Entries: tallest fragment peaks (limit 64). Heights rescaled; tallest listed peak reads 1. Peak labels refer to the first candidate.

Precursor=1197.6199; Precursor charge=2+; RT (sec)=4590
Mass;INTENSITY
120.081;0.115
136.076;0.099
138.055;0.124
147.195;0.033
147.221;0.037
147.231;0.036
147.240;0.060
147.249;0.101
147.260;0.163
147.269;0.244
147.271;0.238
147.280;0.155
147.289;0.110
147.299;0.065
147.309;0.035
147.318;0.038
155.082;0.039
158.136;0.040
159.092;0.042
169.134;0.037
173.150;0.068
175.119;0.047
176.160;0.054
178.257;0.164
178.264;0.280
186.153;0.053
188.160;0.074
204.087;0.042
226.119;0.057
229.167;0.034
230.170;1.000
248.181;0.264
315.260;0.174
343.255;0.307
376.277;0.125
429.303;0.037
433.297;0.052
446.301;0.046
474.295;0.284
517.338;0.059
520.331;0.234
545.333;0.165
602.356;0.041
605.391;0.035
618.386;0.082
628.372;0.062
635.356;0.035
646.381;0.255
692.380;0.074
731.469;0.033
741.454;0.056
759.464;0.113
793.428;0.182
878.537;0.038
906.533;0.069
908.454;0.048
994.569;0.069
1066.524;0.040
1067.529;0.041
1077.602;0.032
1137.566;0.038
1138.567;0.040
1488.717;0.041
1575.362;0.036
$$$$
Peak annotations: 376.277 [y1 +K[TMT6plex]], 433.297 [y2 +G], 520.331 [y3 +S], 635.356 [y4 +D], 692.380 [y5 +G], 793.428 [y6 +T], 908.454 [y7 +D], 1066.524 [y9 +SA], 1137.566 [y10 +A], 1488.717 [y13 +STY], 343.255 [b1 +[TMT6plex]-L], 474.295 [b2 +M], 545.333 [b3 +A], 646.381 [b4 +T], 759.464 [b5 +L], 906.533 [b6 +F], 628.372 [b4-H2O], 741.454 [b5-H2O], 315.260 [a1], 446.301 [a2], 517.338 [a3], 618.386 [a4], 731.469 [a5], 878.537 [a6], 120.081 [F immonium], 136.076 [Y immonium], 230.170 [whole tag], 1067.529 [y9 iso1], 1138.567 [y10 iso1]
Sequence: [TMT6plex]-LMATLFSTYASADTGDSGK[TMT6plex] (99%)
Calculated mass: 2393.2190 Da; Cleavages seen: 15 of 18

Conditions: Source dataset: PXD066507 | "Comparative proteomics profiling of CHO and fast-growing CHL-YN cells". The analysed material came from Cricetulus griseus. The study compares the proteomes of antibody-producing Chinese hamster lung (CHL-YN) cells, antibody-producing CHO-K1 cells and Chinese hamster lung tissue. The aim is to find which features of the fast-growing CHL-YN host come from the tissue and which are unique to the cell line. Biological triplicates of each group were TMT10plex-labelled, pooled and fractionated into 24 fractions, so each run holds all groups. The protein sample was treated with trypsin for digestion. Note that the data were acquired on Orbitrap Fusion Lumos with HCD fragmentation.